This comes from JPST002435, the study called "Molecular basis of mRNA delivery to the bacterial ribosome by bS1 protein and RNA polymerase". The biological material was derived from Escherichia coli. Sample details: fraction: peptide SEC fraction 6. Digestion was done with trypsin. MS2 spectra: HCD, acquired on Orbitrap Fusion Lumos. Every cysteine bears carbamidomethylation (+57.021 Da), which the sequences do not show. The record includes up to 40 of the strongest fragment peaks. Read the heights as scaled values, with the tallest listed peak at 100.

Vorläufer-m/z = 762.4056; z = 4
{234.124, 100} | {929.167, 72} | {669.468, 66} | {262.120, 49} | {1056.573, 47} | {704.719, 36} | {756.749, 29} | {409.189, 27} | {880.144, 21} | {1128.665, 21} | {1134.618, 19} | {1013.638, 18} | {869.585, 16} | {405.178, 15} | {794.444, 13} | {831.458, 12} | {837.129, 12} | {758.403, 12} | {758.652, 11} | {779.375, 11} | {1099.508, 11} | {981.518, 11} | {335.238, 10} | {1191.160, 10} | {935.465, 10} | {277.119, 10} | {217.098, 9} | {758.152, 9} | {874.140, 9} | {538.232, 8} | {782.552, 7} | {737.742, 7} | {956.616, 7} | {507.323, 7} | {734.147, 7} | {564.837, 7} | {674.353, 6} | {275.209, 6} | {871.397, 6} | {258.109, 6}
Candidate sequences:
* NFFEQLGVPTHLSDYGLDGSSIPALLKK (firm, 99%)
Modified residues: none | Theoretical neutral mass: 3045.5811 Da | Cleavages seen: 14 of 27 | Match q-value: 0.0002 | Neutral mass: 3045.593 Da | Order not fixed by the main ion series: N1-F2, P9-L17, P23-L26
Peak identities: 275.209 -> y2, 669.468 -> y6, 335.238 -> y6++, 782.552 -> y7, 869.585 -> y8, 956.616 -> y9, 1013.638 -> y10, 507.323 -> y10++, 1128.665 -> y11, 564.837 -> y11++, 1056.573 -> y20++, 704.719 -> y20+++, 737.742 -> y21+++, 1134.618 -> y22++, 756.749 -> y22+++, 1191.160 -> y23++, 794.444 -> y23+++, 837.129 -> y24+++, 880.144 -> y25+++, 929.167 -> y26+++, 262.120 -> b2, 409.189 -> b3, 538.232 -> b4, 779.375 -> b6, 935.465 -> b8, 234.124 -> a2, 758.152 -> parent-NH3++++, 258.109 -> int. EQ, 277.119 -> int. FE, 405.178 -> int. FEQ, 758.403 -> parent-NH3++++ M+1, 758.652 -> parent-NH3++++ M+2